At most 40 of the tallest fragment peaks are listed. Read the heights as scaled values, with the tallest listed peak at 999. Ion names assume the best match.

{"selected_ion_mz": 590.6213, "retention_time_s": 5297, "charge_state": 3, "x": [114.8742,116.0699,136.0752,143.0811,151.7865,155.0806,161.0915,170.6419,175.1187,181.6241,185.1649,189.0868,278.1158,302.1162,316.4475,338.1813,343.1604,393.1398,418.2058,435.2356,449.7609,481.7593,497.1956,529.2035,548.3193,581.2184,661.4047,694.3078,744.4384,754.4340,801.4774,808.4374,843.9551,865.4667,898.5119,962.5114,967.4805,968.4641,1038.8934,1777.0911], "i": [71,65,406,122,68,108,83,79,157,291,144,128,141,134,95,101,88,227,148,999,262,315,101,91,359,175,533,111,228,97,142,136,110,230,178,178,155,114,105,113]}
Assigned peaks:
* 136.0752 = imm Y
* 155.0806 = internal-PG
* 161.0915 = a2
* 175.1187 = y1
* 189.0868 = b2
* 278.1158 = internal-YN
* 302.1162 = internal-PGM(ox)
* 338.1813 = y2
* 343.1604 = internal-NDI
* 393.1398 = internal-YND
* 418.2058 = y3-NH3
* 435.2356 = y3
* 449.7609 = y8-CH4SO 2+
* 481.7593 = y8 2+
* 548.3193 = y4
* 581.2184 = b5
* 661.4047 = y5
* 694.3078 = b6
* 744.4384 = y6-CH4SO
* 808.4374 = y6
* 865.4667 = y7
* 898.5119 = y8-CH4SO
* 962.5114 = y8
Assignment: STYNDINPGM(ox)IIPYR
Est. probability: 99%
Molecular formula: C78H120N20O25S; Explained intensity: 73%; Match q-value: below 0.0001; Order not fixed by the main ion series: S1-T2, Y3-D5

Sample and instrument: The sample originates from Arabidopsis thaliana. The digest was prepared with trypsin. Acquired on Orbitrap Fusion with HCD.